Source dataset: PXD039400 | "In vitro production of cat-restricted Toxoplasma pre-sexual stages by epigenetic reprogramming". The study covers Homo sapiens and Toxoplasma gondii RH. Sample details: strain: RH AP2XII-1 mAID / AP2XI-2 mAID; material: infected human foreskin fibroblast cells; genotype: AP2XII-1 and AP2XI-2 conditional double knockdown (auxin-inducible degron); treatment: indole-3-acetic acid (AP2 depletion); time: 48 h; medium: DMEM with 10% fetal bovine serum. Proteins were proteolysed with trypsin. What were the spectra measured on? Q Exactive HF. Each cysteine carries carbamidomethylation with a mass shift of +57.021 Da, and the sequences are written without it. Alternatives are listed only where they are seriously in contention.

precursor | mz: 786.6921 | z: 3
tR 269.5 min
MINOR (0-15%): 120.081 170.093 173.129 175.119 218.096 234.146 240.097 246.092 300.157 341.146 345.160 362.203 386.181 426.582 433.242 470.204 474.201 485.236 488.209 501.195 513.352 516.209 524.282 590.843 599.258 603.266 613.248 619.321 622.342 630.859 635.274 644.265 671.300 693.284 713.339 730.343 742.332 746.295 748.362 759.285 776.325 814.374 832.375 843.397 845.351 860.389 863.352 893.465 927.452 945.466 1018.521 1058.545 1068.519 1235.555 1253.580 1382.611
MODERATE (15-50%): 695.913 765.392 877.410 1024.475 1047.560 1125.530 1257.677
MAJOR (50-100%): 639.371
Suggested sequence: NMVESSGASIEQTFEEWAQSK (prob. 0.99)
Calculated monoisotopic mass: 2357.0482 Da
Intensity explained: 37%
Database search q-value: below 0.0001
Protein match: p97 protein (BN1205_055600, B9QIN9)
Position in protein: 568-588
Species: Toxoplasma gondii
Measured neutral mass: 2357.054 Da
Ions assigned: {"234.146": "y2", "362.203": "y3", "433.242": "y4", "619.321": "y5", "748.362": "y6", "877.410": "y7", "1024.475": "y8", "1125.530": "y9", "1253.580": "y10", "1382.611": "y11", "246.092": "b2", "345.160": "b3", "474.201": "b4", "776.325": "b8", "863.352": "b9", "730.343": "y6-H2O", "860.389": "y7-NH3", "1235.555": "y10-H2O", "845.351": "b9-H2O", "218.096": "a2", "386.181": "int WAQ", "516.209": "int EEWA", "120.081": "imm F"}